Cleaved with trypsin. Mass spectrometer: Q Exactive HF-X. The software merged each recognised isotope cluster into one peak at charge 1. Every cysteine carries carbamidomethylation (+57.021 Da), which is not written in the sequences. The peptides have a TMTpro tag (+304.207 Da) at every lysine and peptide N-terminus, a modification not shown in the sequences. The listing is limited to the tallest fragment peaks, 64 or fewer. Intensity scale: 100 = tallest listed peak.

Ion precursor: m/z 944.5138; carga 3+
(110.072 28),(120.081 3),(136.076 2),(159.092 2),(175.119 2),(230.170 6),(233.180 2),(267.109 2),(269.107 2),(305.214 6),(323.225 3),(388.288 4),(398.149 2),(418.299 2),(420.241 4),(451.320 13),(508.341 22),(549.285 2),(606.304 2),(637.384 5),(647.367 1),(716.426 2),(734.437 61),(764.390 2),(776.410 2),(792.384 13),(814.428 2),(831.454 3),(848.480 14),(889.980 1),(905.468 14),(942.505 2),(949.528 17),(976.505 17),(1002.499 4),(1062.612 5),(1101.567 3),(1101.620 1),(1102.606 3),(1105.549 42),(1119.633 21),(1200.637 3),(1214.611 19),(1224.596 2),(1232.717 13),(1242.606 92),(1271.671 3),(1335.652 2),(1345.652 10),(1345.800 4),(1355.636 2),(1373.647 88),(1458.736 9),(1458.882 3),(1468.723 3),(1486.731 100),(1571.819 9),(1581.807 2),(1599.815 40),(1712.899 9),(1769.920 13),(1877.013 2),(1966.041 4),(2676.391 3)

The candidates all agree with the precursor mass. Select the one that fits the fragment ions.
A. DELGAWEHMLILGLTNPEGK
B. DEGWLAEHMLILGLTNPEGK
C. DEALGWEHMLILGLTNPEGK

(B)

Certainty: 0.99
Matched peaks: 110.07 is imm H, 159.09 is imm W, 267.11 is EH internal, 269.11 is HM internal, 305.21 is whole tag, 398.15 is EHM internal, 420.24 is b1, 451.32 is y1, 508.34 is y2, 549.29 is b2, 606.30 is b3, 637.38 is y3, 716.43 is y4-H2O, 734.44 is y4, 764.39 is a4, 792.38 is b4, 831.45 is y5-NH3, 848.48 is y5, 905.47 is b5, 949.53 is y6, 976.51 is b6, 1062.61 is y7, 1101.62 is y8-H2O, 1102.61 is y8-NH3, 1105.55 is b7, 1119.63 is y8, 1214.61 is a8, 1224.60 is b8-H2O, 1232.72 is y9, 1242.61 is b8, 1345.65 is a9, 1345.80 is y10, 1355.64 is b9-H2O, 1373.65 is b9, 1458.74 is a10, 1458.88 is y11, 1468.72 is b10-H2O, 1486.73 is b10, 1571.82 is a11, 1581.81 is b11-H2O, 1599.82 is b11, 1712.90 is b12, 1769.92 is b13, 1966.04 is b15-H2O